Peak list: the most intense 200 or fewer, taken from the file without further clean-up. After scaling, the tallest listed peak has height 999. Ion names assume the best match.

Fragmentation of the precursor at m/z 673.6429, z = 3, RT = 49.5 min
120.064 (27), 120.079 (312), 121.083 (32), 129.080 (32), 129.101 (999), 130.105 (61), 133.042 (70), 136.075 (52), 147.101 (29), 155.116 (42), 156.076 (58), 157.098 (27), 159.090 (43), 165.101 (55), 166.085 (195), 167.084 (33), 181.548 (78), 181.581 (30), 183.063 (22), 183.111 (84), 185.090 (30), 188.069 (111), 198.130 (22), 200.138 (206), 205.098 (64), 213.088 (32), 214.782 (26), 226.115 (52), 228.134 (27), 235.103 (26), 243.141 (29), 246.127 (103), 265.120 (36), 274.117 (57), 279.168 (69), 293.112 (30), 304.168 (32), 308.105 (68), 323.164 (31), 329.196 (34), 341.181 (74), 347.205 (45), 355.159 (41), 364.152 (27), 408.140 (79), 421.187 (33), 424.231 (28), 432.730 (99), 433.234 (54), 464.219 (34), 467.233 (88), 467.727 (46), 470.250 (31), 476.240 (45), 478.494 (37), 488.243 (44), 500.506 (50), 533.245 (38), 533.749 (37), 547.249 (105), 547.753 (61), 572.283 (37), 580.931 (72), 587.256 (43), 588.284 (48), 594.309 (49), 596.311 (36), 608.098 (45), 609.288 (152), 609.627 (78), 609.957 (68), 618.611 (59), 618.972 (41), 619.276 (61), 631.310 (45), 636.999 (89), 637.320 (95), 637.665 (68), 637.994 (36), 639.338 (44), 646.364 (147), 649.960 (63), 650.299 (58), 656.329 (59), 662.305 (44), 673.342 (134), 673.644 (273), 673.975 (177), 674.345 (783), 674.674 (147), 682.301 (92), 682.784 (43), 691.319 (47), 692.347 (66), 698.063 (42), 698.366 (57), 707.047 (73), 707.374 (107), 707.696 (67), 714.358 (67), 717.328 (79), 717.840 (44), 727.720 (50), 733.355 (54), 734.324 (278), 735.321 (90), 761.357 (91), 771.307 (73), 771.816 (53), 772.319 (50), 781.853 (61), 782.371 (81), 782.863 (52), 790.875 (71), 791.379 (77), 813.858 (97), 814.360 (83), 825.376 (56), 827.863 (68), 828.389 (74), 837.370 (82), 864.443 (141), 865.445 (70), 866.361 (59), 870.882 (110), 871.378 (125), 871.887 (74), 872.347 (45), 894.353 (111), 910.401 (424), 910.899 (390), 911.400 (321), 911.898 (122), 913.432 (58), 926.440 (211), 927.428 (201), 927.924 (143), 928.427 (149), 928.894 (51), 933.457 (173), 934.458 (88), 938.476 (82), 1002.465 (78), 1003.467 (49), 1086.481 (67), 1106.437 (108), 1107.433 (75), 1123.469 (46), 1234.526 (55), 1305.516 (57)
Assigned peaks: 166.085 y1 +F, 279.168 y2 +L, 714.358 y5 +KFC[Carbamidomethyl], 926.440 y7 +PD, 1086.481 y8 +C[Carbamidomethyl], 910.401 y15++, 200.138 b2 +AK, 347.205 b3 +F, 933.457 b9, 467.233 b9++, 547.249 b10++ +C[Carbamidomethyl], 717.328 b13++ +PDK, 790.875 b14++ +F, 870.882 b15++ +C[Carbamidomethyl], 927.428 b16++ +L, 421.187 y3-H2O, 827.863 y14-H2O++, 183.111 b2-NH3, 329.196 b3-H2O, 165.101 b3-H2O++, 587.256 b11-NH3++, 781.853 b14-H2O++, 673.644 prec+++, 341.181 int(PDK), 120.079 immonium F, 133.042 immonium C(cam), 121.083 immonium F isotope, 547.753 b10++ isotope, 673.975 prec+++ isotope, 791.379 b14++ isotope, 871.378 b15++ isotope, 871.887 b15++ 2nd isotope, 910.899 y15++ isotope, 911.400 y15++ 2nd isotope, 911.898 y15++ 3rd isotope, 927.924 b16++ isotope, 928.427 b16++ 2nd isotope, 934.458 b9 isotope
Peptide call: AKFGRNGSDC[Carbamidomethyl]PDKFC[Carbamidomethyl]LF, 99%
Molecular formula: C88H131N25O26S2 | Error: -3.5 ppm | Cleavages seen: 9 of 16 | From protein: Lactotransferrin (LTF, P02788) | Precursor neutral mass: 2017.907 Da | Residues whose order the peaks leave open: A1-K2, G4-D9, P11-D12

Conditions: Sampled organism(s): Homo sapiens. The peptides were not produced by a protease digestion step. The mass spectrometer used was Orbitrap Eclipse, with HCD as the fragmentation method.